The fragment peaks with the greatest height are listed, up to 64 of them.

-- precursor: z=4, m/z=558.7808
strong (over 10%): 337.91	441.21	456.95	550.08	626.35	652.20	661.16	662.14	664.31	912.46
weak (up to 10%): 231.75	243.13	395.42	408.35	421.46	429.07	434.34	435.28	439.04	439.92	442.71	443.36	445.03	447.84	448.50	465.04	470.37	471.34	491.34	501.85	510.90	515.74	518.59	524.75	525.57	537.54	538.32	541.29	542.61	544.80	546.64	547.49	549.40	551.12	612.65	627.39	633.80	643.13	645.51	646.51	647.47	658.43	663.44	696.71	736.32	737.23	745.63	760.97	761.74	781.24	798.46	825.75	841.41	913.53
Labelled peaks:
337.91 y5^2
661.16 y11^2
441.21 y11^3
243.13 b2
470.37 b4
841.41 b7
912.46 b8
456.95 b8^2
652.20 y11-H2O^2 or y11-NH3^2
913.53 b8 13C
Hits:
* NQKVIEEAPSTFVDPDMRR 99%
Calculated monoisotopic mass: 2231.1005 Da; Error: -2.9 ppm; Matched intensity: 47%; Backbone bonds with an ion: 5 of 18; Measured neutral mass: 2231.094 Da

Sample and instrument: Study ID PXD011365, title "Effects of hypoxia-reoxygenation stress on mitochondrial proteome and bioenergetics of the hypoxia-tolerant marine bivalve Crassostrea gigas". Sample origin: Magallana gigas. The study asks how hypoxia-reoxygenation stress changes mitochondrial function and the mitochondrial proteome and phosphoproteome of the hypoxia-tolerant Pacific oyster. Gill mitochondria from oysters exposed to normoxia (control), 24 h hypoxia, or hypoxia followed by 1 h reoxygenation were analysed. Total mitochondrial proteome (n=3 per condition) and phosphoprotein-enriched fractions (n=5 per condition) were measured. Sample conditions: material: gill mitochondria. Protease used: trypsin. Acquired with CID fragmentation. MS2 resolution: low (0.5 m/z tolerance).